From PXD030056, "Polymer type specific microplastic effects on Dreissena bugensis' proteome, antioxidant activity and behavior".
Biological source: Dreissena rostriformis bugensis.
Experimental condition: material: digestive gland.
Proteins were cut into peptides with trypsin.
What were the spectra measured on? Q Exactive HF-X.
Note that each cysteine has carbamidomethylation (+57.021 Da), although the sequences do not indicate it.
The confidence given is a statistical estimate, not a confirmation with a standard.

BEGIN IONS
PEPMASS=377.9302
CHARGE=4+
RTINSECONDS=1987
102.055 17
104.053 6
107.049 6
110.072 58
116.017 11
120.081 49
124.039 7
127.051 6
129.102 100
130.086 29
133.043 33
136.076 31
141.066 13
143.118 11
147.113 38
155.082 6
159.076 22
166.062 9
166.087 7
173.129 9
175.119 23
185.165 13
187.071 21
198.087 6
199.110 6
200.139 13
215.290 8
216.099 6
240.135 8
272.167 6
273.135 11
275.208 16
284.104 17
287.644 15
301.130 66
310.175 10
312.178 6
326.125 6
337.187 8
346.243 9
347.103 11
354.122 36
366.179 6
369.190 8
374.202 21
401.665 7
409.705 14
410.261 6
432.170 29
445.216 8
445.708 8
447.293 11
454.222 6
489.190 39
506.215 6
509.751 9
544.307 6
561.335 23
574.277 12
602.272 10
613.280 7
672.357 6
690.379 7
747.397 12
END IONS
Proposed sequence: FHM(+15.99)GICGENTAKK (prob. 70%); else FH(+15.99)MGICGENTAKK (prob. 25%)
These differ only in where the modification sits.
Measured neutral mass: 1507.692 Da
Ion assignments, assuming the first:
* 102.055 = imm. E
* 104.053 = imm. M
* 110.072 = imm. H
* 120.081 = imm. F
* 129.102 = y1-H2O+
* 130.086 = y1-NH3+
* 133.043 = imm. C(cam)
* 147.113 = y1+
* 272.167 = y5-H2O++
* 275.208 = y2+
* 346.243 = y3+
* 347.103 = int CGE
* 374.202 = y7++
* 432.170 = b3+
* 445.216 = y8-H2O++
* 445.708 = y8-NH3++
* 447.293 = y4+
* 454.222 = y8++
* 489.190 = b4+
* 544.307 = y5-NH3+
* 561.335 = y5+
* 574.277 = a5+
* 602.272 = b5+
* 672.357 = y6-H2O+
* 690.379 = y6+
* 747.397 = y7+